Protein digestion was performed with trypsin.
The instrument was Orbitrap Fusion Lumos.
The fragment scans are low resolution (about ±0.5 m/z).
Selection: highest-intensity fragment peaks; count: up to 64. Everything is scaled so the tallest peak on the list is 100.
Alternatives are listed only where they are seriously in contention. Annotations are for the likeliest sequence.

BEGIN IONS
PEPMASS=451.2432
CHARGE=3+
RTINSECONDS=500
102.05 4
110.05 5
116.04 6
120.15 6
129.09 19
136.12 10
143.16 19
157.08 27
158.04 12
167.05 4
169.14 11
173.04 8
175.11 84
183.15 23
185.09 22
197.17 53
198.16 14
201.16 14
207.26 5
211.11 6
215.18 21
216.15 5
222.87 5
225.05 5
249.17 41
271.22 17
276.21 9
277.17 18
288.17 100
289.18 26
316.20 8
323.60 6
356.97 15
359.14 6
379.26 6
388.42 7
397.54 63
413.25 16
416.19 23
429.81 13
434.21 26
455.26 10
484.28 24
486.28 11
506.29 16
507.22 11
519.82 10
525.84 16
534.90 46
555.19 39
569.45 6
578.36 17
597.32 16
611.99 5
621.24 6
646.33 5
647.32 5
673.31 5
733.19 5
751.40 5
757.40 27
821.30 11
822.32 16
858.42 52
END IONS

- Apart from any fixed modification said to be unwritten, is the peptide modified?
  Yes, carbamidomethylation on C7.

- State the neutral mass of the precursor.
  Computed: 1350.708 Da. Method: (m/z − 1.00728) × 3.

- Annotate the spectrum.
  175.11 y(1) +R; 276.21 y(2) +T; 413.25 y(3) +H; 207.26 y(3)++; 484.28 y(4) +A; 597.32 y(5) +L; 757.40 y(6) +C[+57.0215]; 379.26 y(6)++; 858.42 y(7) +T; 429.81 y(7)++; 486.28 y(8)++ +L; 534.90 y(9)++ +P; 356.97 y(9)+++; 578.36 y(10)++ +S; 197.17 b(2) +VP; 157.08 y(1)-H2O; 525.84 y(9)-H2O++; 569.45 y(10)-H2O++; 169.14 a(2); 110.05 immonium H

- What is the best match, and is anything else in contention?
  VPSPLTC[+57.0215]LAHTR
Assignment confidence: 99%

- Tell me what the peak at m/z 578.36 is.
  m/z 578.36, ion y(10)++, the last 10 residues (SPLTCLAHTR), charge 2+.